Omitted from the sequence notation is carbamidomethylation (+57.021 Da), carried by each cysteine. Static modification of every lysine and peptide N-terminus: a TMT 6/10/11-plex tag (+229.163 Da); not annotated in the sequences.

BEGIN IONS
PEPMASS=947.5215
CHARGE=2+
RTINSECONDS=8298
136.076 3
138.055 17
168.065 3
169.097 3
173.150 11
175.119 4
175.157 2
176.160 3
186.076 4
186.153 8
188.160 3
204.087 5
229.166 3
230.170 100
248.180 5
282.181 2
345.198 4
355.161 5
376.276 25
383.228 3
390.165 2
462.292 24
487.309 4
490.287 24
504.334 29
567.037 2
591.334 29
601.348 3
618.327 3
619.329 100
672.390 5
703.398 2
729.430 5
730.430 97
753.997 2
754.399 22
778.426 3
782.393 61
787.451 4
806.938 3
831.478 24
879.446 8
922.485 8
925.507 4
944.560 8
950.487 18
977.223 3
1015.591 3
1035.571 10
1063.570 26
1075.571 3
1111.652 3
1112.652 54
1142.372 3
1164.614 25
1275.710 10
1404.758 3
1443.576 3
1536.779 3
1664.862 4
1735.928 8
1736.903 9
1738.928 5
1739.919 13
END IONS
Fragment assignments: y1 at 376.276; y2 at 504.334; y4 at 730.430; y5 at 831.478; y6 at 944.560; y7 at 1015.591; y8 at 1112.652; y9 at 1275.710; y10 at 1404.758; b2 at 490.287; b3 at 619.329; b4 at 782.393; b5 at 879.446; b6 at 950.487; b7 at 1063.570; b8 at 1164.614; y2-NH3 at 487.309; a2 at 462.292; a3 at 591.334; a4 at 754.399; a6 at 922.485; a7 at 1035.571; int(PA) at 169.097; int(PAL) at 282.181; int(PEQ) at 355.161; int(PALT) at 383.228; int(Q[+0.9840]YP) at 390.165; imm Y at 136.076; intact tag at 230.170
Ranked matches:
- PYQ[+0.9840]YPALTPEQK - 99%
Molecular formula: C83[13C]8H138N16[15N]2O25
Theoretical neutral mass: 1893.0290 Da
Precursor error: -0.3 ppm
Cleavages seen: 9 of 11
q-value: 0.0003
Organism: Homo sapiens
Residues whose order the peaks leave open: P1-Y2, P9-E10

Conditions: organism=Homo sapiens. Recorded for this sample: material: lung tissue; clinical group: never-smoker lung adenocarcinoma without EGFR or ALK alteration; extract: tryptic peptides, high-pH reversed-phase fraction, global proteome; fraction: 10. The digest was prepared with trypsin. Instrument: Q Exactive, HCD.